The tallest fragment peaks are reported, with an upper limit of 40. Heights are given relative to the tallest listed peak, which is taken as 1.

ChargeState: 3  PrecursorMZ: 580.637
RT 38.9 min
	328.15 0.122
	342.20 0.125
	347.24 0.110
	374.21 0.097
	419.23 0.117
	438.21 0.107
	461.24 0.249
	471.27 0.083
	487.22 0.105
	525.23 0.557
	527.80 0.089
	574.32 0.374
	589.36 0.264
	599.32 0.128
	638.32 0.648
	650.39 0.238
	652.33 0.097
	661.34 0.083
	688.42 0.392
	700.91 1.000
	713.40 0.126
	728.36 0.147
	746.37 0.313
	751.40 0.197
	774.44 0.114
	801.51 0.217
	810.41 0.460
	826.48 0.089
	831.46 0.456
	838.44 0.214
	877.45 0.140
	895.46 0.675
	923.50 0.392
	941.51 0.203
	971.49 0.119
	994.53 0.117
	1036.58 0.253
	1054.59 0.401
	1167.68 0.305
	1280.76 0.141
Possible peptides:
* FALSPTEVGSLISM(ox)GSK: 99%
Modifications: oxidation on M14; Molecular formula: C76H126N18O26S; Monoisotopic mass: 1738.8811 Da; Backbone bonds with an ion: 8 of 16; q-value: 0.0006; Order not shown by the fragments: F1-S4, P5-E7, M14-K17
Explained peaks:
mz,ion
328.15,int(PTE)
374.21,y4-64
419.23,b4
438.21,y4
461.24,y5-64
525.23,y5
574.32,y6-64
599.32,b6-18
638.32,y6
652.33,y13-18^2+
661.34,y13^2+
728.36,b7-18
746.37,b7
751.40,y7
774.44,y8-64
831.46,y9-64
838.44,y8
877.45,y9-18
895.46,y9
971.49,b10-18
994.53,y10
Probably mixed in: EVITNRDILVELLSK/3 at m/z 581.34, with b3 342.20, y5 589.36, y6 688.42, b6 713.40, y7 801.51, b8 941.51, b9 1054.59

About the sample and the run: The biological source of the sample is Arabidopsis thaliana. Recorded for this sample: material: rosette leaf, StrepTactin affinity eluate. Digested with trypsin. The instrument in this experiment was Q Exactive.